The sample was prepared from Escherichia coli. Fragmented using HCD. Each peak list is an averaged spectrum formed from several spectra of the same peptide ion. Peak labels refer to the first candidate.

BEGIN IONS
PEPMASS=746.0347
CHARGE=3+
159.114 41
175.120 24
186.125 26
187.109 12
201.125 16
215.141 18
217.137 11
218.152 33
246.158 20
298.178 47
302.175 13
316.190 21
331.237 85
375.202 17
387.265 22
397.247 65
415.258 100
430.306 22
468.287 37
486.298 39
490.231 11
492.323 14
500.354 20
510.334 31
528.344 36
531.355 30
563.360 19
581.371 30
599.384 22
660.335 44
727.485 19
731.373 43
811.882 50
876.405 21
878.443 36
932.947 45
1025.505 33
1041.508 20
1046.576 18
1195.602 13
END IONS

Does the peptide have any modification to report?
Yes, namely a sodium ion in place of a proton on E9.

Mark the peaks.
159.114,a2
175.120,y1
187.109,b2
246.158,y2
375.202,y3
468.287,b5-NH3
490.231,y4
660.335,y6
731.373,y7
811.882,y14(2+)
876.405,y15(2+)
878.443,y8
932.947,y16(2+)
1025.505,y18(2+)
1041.508,y9
1195.602,b11

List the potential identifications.
SVGKLEPGELYYFAGIDEAR and a sodium ion in place of a proton (+21.982 Da), position not fixed by the fragments
Match confidence: confident